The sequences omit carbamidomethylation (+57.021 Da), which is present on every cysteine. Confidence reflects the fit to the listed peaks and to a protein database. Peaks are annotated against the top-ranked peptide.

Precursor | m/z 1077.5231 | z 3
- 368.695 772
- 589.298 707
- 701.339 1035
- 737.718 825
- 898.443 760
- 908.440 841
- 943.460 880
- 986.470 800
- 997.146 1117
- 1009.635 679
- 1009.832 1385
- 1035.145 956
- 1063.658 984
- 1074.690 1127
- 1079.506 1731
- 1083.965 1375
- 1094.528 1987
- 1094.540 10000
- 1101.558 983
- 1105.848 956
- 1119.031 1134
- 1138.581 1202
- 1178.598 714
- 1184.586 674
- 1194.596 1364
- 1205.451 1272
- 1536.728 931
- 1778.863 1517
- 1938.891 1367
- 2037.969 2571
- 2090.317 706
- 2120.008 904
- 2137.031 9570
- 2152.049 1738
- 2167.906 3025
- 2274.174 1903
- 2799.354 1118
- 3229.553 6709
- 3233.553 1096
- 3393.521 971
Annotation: 908.440 -> b9, 1094.528 -> b11, 1094.540 -> y10, 1778.863 -> b17, 1938.891 -> b18, 2037.969 -> b19, 2120.008 -> b20-NH3, 2137.031 -> b20
Candidates: {"IEPSSSHVAEGQTLDLNCVVPGQAHAQVTW": "tentative, 60%"}
Precursor neutral mass: 3229.547 Da

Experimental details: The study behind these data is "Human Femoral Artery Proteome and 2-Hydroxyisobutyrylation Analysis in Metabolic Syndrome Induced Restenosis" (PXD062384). The sample is from Homo sapiens. Cleavage enzyme: trypsin. Instrument = timsTOF Pro. These are deconvoluted peaks, so an ion of higher charge, the precursor included, can appear at its 1+ m/z.